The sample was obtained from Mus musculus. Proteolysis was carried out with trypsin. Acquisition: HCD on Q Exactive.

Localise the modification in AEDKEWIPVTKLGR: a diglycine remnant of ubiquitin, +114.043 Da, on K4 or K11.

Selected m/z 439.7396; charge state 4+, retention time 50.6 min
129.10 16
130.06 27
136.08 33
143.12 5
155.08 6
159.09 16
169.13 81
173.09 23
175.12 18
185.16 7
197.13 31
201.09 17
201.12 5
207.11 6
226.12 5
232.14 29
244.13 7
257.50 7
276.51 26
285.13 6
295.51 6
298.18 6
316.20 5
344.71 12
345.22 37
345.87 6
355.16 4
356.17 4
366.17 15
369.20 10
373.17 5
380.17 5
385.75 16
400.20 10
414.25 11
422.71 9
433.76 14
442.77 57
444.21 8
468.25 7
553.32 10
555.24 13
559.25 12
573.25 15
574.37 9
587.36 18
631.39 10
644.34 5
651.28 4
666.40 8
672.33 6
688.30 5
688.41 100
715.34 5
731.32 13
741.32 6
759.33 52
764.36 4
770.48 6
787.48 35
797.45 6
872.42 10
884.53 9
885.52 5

The location is K11: AEDKEWIPVTK[GG]LGR. When tested against y(7)++ at 442.77, y(5)+ at 688.41 and b(6)+ at 759.33, the placement at K11 holds and the placement at K4 does not.

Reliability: 99%
Annotated peaks:
159.09 immonium W
169.13 internal-PV-CO
173.09 a(2)+
175.12 y(1)+
197.13 internal-PV
201.09 b(2)+
201.12 internal-VT
232.14 y(2)+
244.13 internal-DK
295.51 y(7)+++
298.18 internal-PVT
344.71 y(5)++
345.22 y(3)+
355.16 internal-EDK-H2O
373.17 internal-EDK
380.17 b(6)++
433.76 y(7)-H2O++
442.77 y(7)++
444.21 b(4)+
555.24 b(5)-H2O+
559.25 internal-DKEW
573.25 b(5)+
587.36 y(4)+
688.41 y(5)+
741.32 b(6)-H2O+
759.33 b(6)+
787.48 y(6)+
872.42 b(7)+
884.53 y(7)+